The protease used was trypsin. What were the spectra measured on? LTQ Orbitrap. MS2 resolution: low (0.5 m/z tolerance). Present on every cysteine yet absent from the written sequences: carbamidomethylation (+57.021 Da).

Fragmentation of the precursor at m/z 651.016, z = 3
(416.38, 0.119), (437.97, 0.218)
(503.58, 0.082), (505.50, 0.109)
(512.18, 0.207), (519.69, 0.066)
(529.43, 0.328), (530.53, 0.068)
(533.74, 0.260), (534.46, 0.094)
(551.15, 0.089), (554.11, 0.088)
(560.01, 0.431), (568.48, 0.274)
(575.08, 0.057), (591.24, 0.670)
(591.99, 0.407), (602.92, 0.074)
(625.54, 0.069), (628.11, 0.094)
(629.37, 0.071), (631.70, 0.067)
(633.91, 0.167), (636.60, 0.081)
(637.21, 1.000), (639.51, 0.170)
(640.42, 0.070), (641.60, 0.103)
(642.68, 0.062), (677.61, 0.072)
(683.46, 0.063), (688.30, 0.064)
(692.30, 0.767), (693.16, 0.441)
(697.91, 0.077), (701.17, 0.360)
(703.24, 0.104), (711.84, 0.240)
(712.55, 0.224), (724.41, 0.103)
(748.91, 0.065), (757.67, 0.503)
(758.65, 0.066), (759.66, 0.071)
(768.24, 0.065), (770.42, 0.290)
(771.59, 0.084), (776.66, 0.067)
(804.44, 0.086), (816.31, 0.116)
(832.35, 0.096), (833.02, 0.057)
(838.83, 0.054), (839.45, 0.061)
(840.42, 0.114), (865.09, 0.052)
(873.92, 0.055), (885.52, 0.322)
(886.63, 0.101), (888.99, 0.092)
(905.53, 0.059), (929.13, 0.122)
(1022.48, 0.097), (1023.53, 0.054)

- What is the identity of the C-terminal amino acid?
  Arginine, symbol R.

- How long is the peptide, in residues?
  It has 15 residues.

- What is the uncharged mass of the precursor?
  Result 1950.026 Da; calc: (m/z − 1.00728) × 3.

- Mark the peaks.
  {"y3": 416.38, "b3": 437.97, "y12+++": 505.50, "y8++ or y4-NH3": 512.18, "y4": 529.43, "y4 13C": 530.53, "b8++": 533.74, "b4": 551.15, "y9++": 568.48, "b9++": 591.24, "y10++": 637.21, "y11++": 701.17, "b11++": 711.84, "y12++": 757.67, "b12++": 768.24, "y6": 770.42, "y6 13C": 771.59, "b6": 816.31, "b13++": 832.35, "y13++": 838.83, "y7": 885.52, "y7 13C": 886.63, "b14++": 888.99, "y8": 1022.48, "y8 13C": 1023.53}

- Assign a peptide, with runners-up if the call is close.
  [-17.0265]-QYYLQHIHDLQLQIR
Est. probability: 99%
Lower-ranked matches: -

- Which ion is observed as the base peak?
  The m/z 637.21 peak is y10++, meaning the last 10 residues (HIHDLQLQIR), charge 2+.

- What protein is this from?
  26S proteasome regulatory particle triple-A ATPase subunit6 (Os02g0205300, Q6Z6C9), residues 39 to 53.

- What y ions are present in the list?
  y3, y4, y6, y7, y8, y9, y10, y11, y12 and y13.